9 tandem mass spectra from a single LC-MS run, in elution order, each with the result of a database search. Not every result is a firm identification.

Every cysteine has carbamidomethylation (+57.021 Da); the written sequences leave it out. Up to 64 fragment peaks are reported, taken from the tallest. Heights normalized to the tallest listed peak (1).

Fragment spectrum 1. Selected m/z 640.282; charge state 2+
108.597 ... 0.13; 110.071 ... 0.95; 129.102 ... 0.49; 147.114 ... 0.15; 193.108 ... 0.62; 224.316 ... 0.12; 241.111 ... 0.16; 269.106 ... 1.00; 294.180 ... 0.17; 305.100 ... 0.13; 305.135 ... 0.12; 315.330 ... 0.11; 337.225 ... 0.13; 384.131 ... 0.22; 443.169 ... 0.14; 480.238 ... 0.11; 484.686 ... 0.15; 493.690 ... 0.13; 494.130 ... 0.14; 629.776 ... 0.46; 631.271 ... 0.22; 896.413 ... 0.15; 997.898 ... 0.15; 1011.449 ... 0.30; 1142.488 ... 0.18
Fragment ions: no assignments
Best hit: no peptide assigned

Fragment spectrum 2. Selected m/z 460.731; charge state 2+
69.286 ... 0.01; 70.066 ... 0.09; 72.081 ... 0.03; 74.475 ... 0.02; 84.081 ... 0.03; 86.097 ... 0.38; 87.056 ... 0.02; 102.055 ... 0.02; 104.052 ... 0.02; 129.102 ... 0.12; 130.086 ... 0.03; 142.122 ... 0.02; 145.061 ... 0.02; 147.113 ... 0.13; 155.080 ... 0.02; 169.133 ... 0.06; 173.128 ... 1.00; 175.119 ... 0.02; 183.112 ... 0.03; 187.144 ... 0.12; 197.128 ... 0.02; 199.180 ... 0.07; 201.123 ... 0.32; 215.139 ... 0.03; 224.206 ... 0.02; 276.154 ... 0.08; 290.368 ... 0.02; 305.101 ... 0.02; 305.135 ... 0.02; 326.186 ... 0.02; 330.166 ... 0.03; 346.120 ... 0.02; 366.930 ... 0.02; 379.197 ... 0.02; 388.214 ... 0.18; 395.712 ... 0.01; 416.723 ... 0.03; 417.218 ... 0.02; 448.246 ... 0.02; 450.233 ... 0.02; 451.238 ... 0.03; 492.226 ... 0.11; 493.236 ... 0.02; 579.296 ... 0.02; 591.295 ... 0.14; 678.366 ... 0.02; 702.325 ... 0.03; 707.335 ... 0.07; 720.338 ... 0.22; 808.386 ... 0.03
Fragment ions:
147.113 → y1 +K
276.154 → y2 +E
492.226 → y4 +SE
591.295 → y5 +V
720.338 → y6 +E
417.218 → y7++ +L
201.123 → b2 +SL
330.166 → b3 +E
129.102 → y1-H2O
130.086 → y1-NH3
702.325 → y6-H2O
183.112 → b2-H2O
173.128 → a2
72.081 → Imm-V
84.081 → Imm-K-NH3
86.097 → Imm-L/I
102.055 → Imm-E
Best hit: SLEVSEEK
Reliability: fairly high, 90%

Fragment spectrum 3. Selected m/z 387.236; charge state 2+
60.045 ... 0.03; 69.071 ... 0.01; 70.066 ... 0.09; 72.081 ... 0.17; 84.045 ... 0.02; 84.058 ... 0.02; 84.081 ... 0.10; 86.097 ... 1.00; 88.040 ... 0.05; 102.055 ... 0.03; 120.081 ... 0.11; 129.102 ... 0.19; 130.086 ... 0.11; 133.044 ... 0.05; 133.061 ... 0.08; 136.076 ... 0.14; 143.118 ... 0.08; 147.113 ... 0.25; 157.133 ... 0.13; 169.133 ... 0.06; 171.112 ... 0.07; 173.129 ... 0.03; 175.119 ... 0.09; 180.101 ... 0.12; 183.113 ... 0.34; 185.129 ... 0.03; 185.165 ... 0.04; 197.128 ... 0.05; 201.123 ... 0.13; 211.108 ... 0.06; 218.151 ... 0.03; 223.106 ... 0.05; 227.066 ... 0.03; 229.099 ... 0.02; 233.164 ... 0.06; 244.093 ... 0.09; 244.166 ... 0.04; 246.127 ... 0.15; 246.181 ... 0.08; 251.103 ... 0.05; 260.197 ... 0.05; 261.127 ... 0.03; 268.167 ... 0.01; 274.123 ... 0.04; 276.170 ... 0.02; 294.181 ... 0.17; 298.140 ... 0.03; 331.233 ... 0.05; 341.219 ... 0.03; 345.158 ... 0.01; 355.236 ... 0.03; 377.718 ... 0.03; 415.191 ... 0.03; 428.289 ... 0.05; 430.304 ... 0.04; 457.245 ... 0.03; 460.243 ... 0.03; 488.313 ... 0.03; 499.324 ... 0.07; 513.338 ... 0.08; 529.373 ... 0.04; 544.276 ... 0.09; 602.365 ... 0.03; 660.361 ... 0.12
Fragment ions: no assignments
Best hit: no confident match

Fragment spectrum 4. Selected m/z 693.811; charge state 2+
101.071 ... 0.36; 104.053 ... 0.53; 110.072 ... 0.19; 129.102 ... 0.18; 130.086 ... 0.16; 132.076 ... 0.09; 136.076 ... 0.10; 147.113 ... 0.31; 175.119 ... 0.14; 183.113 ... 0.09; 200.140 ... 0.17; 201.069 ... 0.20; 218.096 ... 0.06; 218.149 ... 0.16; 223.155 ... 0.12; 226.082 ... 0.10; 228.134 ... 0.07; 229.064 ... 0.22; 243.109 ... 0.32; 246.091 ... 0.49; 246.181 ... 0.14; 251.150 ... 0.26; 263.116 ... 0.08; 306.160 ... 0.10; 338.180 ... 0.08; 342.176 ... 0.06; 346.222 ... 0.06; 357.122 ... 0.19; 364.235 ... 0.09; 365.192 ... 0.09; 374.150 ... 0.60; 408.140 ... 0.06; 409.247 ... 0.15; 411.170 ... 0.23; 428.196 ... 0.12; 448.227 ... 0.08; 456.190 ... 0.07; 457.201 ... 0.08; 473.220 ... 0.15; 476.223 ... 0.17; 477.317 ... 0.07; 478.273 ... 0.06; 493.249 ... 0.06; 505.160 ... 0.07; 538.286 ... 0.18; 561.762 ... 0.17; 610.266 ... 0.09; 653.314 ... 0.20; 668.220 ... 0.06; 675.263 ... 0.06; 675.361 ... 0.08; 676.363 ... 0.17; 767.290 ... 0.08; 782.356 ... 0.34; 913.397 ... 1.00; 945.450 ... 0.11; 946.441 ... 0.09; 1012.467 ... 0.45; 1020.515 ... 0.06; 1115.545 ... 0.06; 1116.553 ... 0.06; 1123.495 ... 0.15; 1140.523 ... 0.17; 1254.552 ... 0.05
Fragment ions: no assignments
Best hit: no peptide assigned

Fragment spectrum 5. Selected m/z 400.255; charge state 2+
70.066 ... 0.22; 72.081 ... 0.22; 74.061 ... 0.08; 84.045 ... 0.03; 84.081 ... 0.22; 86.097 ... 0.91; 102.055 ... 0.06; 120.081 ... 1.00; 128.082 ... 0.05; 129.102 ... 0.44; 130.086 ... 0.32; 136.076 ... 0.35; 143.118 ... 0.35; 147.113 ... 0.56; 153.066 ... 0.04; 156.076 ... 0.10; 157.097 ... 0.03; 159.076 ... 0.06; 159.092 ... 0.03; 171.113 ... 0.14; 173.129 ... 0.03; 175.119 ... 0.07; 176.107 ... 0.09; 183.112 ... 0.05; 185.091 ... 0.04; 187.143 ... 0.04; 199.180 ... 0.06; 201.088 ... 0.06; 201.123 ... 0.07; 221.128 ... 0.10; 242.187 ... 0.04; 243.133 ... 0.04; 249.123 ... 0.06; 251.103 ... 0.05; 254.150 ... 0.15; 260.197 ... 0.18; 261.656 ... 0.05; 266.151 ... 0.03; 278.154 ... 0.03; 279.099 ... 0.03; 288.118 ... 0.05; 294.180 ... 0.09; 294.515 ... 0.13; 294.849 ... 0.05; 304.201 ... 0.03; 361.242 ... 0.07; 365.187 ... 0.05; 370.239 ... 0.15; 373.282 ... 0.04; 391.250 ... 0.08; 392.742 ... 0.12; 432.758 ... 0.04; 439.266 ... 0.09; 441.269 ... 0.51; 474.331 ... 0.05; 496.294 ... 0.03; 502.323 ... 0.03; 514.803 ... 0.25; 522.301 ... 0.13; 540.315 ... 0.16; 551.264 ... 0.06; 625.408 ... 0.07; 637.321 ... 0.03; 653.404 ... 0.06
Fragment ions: no assignments
Best hit: no reliable match

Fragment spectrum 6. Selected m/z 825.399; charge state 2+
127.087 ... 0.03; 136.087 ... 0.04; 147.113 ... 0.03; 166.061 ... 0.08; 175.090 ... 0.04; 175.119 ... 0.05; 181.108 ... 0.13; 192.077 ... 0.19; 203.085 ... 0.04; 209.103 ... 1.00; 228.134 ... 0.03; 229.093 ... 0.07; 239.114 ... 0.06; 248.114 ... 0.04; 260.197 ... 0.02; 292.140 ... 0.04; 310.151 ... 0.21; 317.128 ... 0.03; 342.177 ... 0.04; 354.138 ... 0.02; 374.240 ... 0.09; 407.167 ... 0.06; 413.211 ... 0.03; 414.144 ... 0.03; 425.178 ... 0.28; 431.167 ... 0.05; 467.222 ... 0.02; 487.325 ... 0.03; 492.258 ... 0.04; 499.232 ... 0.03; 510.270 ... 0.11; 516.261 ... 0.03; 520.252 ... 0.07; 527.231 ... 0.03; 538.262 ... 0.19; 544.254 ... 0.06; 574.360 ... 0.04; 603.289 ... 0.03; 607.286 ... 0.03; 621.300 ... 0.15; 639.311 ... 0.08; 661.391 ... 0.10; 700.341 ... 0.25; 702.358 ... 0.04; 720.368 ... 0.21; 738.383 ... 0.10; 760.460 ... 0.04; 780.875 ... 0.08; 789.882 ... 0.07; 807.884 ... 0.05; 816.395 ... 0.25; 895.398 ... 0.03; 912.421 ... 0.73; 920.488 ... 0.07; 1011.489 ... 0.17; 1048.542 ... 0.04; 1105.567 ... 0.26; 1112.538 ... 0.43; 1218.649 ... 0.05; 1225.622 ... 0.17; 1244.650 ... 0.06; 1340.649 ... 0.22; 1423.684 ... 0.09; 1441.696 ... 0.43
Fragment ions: no assignments
Best hit: no reliable match

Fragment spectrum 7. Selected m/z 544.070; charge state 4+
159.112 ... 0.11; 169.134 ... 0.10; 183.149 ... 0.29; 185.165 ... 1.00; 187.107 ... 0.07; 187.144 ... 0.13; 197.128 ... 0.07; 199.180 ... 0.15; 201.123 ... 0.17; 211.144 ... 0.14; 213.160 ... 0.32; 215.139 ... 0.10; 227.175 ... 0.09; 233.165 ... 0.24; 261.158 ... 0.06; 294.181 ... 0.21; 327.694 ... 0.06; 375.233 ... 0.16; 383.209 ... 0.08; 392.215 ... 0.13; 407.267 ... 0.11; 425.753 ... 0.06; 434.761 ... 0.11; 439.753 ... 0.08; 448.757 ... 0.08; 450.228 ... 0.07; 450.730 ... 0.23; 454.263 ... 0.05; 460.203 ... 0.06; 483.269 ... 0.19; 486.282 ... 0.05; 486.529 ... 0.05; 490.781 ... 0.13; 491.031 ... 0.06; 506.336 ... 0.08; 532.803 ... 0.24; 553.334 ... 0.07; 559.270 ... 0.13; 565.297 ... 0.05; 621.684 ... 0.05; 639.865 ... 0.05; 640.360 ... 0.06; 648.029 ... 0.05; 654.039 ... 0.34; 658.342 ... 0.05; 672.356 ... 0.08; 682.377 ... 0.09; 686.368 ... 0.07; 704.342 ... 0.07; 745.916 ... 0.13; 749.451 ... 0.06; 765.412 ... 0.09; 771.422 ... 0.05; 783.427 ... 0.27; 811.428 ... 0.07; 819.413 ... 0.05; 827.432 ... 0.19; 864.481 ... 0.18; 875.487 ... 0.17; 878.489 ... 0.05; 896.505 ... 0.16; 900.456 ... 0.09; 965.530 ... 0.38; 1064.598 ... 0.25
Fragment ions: no assignments
Best hit: none found

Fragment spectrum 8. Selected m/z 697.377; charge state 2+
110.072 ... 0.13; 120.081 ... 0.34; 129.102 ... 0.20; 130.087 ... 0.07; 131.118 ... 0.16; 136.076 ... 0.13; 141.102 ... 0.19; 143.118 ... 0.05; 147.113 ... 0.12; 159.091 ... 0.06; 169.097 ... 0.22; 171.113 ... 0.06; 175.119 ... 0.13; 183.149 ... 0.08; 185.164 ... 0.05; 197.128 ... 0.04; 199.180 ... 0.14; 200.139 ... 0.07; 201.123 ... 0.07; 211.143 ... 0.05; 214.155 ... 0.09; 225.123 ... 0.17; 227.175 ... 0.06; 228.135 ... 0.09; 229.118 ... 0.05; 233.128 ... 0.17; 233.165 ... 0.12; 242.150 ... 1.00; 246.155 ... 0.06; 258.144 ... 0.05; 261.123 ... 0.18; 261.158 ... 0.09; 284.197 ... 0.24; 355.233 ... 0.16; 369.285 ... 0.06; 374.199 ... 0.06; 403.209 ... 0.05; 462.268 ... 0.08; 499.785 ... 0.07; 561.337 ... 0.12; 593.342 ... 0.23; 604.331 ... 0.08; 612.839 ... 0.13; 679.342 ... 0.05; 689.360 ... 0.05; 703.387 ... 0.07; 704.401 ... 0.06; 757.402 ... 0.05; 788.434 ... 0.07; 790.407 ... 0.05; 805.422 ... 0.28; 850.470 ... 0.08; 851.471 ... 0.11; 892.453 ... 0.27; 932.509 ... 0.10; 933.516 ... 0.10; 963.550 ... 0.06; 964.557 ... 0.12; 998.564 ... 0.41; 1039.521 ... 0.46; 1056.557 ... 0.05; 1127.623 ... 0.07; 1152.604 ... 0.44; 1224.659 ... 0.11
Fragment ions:
175.119 → y1 +R
593.342 → y5
805.422 → y7 +PD
892.453 → y8 +S
1039.521 → y9 +F
1152.604 → y10 +I
242.150 → b2 +IQ
355.233 → b3 +I
225.123 → b2-NH3
214.155 → a2
233.165 → int(IF-CO)
261.158 → int(IF)
120.081 → Imm-F
Best hit: IQIFSPDGTFLR
Reliability: high, 98%

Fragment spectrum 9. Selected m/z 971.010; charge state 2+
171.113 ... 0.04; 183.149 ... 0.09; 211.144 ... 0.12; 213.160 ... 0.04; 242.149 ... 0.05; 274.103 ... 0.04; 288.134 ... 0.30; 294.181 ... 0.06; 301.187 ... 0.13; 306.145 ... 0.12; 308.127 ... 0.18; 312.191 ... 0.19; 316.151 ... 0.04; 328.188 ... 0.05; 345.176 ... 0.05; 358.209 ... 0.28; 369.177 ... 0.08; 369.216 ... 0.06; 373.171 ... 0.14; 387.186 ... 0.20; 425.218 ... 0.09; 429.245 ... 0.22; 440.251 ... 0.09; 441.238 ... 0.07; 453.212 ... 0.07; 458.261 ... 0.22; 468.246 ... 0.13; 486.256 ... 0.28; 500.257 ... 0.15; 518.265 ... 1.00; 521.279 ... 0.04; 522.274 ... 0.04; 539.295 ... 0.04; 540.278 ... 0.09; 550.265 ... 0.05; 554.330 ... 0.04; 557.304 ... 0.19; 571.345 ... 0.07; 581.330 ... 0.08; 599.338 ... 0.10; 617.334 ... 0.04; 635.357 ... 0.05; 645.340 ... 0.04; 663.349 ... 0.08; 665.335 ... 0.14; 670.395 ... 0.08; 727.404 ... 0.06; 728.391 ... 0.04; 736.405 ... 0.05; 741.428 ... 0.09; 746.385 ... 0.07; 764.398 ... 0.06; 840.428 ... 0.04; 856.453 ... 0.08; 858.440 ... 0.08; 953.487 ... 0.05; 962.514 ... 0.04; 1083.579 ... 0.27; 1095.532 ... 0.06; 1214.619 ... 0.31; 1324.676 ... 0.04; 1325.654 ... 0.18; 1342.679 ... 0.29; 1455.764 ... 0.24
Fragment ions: no assignments
Best hit: unknown

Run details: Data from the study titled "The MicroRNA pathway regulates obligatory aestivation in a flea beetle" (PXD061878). Biological source: Psylliodes chrysocephalus. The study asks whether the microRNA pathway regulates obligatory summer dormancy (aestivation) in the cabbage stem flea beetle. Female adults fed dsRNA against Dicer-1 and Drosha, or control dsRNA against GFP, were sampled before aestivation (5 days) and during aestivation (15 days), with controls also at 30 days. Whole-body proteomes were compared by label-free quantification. The sample: material: whole body, adult females (pool of 4). Digest: trypsin. Instrument: Q Exactive (fragmentation by HCD).